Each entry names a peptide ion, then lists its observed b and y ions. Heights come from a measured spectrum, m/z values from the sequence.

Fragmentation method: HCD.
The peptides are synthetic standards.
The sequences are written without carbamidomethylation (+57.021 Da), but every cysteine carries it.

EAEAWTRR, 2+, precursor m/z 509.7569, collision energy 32
175.119 999 y1
201.087 340 b2
309.677 50 y4++
330.130 140 b3
345.196 689 y5++
401.167 60 b4
409.717 210 y6++
432.268 80 y3
445.236 859 y7++
618.347 80 y4
689.384 90 y5
818.427 60 y6
844.395 310 b7

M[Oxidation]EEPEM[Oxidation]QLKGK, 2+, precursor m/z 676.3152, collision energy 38
147.113 220 y1
204.134 702 y2
277.085 999 b2
332.229 450 y3
406.128 878 b3
445.313 230 y4
473.755 198 y8++
573.372 99 y5
632.223 22 b5
720.407 143 y6
779.259 22 b6
849.450 88 y7
946.503 736 y8
1075.545 88 y9
1204.588 44 y10

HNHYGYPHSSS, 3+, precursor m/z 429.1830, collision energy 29
106.050 170 y1
193.082 210 y2
195.088 310 b3++
252.109 699 b2
276.619 170 b4++
305.130 569 b5++
386.662 579 b6++
389.168 999 b3
417.173 330 y4
435.188 370 b7++
503.718 200 b8++
514.226 879 y5
552.231 70 b4
609.253 300 b5
677.289 70 y6
734.310 280 y7
772.316 769 b6
869.369 130 b7
897.374 60 y8

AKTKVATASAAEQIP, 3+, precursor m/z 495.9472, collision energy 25
116.071 919 y1
200.139 40 b2
229.155 50 y2
465.274 60 b10++
500.793 200 b11++
565.314 340 b12++
599.388 30 b6
629.344 999 b13++
685.886 310 b14++
700.435 20 b7
771.472 30 b8
858.504 20 b9
929.541 30 b10
1000.579 40 b11
1129.621 40 b12
1257.680 40 b13

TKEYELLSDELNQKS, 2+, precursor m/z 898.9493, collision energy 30
230.150 859 b2
234.145 569 y2
359.193 839 b3
362.203 180 y3
476.246 519 y4
522.256 280 b4
589.330 250 y5
651.298 380 b5
718.373 400 y6
764.383 569 b6
833.400 260 y7
846.428 70 b14++
848.425 160 y14++
877.467 699 b7
920.432 999 y8
964.499 150 b8
1033.516 779 y9
1079.526 170 b9
1146.600 430 y10
1208.568 260 b10
1275.643 360 y11
1321.652 230 b11
1435.695 140 b12
1438.706 420 y12
1563.754 160 b13
1567.749 360 y13

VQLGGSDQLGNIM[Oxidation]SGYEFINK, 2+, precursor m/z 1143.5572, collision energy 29
147.113 110 y1
228.134 769 b2
261.156 679 y2
341.218 220 b3
374.240 300 y3
398.240 100 b4
521.308 519 y4
650.351 310 y5
657.320 140 b7
785.379 180 b8
813.414 120 y6
870.436 340 y7
898.463 190 b9
955.484 110 b10
957.468 569 y8
973.452 130 y18++
1029.994 350 y19++
1069.527 90 b11
1094.023 50 y20++
1104.503 599 y9
1182.611 190 b12
1217.587 320 y10
1329.647 50 b13
1331.630 230 y11
1388.651 999 y12
1501.736 320 y13
1629.794 120 y14
1744.821 50 y15
1831.853 40 y16
1888.875 30 y17
1945.896 120 y18